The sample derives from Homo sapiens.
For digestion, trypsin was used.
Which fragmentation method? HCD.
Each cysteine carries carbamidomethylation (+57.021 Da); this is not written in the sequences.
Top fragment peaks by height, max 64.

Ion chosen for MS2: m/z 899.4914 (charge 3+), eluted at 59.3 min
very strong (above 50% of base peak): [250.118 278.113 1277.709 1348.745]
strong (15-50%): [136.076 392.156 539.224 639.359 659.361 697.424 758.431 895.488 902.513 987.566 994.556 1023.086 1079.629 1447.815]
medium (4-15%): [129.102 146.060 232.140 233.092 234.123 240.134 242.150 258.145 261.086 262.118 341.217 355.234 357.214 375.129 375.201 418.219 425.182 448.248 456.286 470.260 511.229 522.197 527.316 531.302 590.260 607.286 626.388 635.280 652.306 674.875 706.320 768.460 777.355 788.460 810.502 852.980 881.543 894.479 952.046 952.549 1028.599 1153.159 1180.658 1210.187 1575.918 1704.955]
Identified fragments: 232.14 (y2 +GR); 418.22 (y3 +W); 531.30 (y4 +L); 659.36 (y5 +Q); 758.43 (y6 +V); 895.49 (y7 +H); 448.25 (y7²⁺); 994.56 (y8 +V); 1180.66 (y10 +SV); 1277.71 (y11 +P); 639.36 (y11²⁺); 1447.82 (y13 +VA); 1575.92 (y14 +K); 788.46 (y14²⁺); 1704.96 (y15 +E); 852.98 (y15²⁺); 902.51 (y16²⁺ +V); 952.05 (y17²⁺ +V); 987.57 (y18²⁺ +A); 1023.09 (y19²⁺ +A); 1079.63 (y20²⁺ +I); 1153.16 (y21²⁺ +F); 1210.19 (y22²⁺ +N); 278.11 (b2 +NY); 392.16 (b3 +N); 539.22 (b4 +F); 652.31 (b5 +I); 261.09 (b2-NH3); 375.13 (b3-NH3); 522.20 (b4-NH3); 635.28 (b5-NH3); 706.32 (b6-NH3); 777.36 (b7-NH3); 250.12 (a2); 511.23 (a4); 234.12 (internal NF-CO); 240.13 (internal EK-H2O); 242.15 (internal QL); 258.15 (internal EK); 262.12 (internal NF); 341.22 (internal VQL); 355.23 (internal IAAV); 357.21 (internal VEK); 375.20 (internal NFI); 425.18 (internal YNF); 136.08 (Y immonium); 952.55 (y17²⁺ iso1)
Proposed peptides: {"NYNFIAAVVEKVAPSVVHVQLWGR": 0.99}
Molecular formula: C126H194N34O32 | Calculated monoisotopic mass: 2695.4598 Da | Share of listed intensity explained: 80% | Cleavages seen: 19 of 23 | Source protein: Serine protease HTRA4 (HTRA4, P83105) | Residues: 166-189 | Neutral mass: 2695.452 Da | Order not fixed by the main ion series: N1-Y2, V12-A13, S15-V16, G23-R24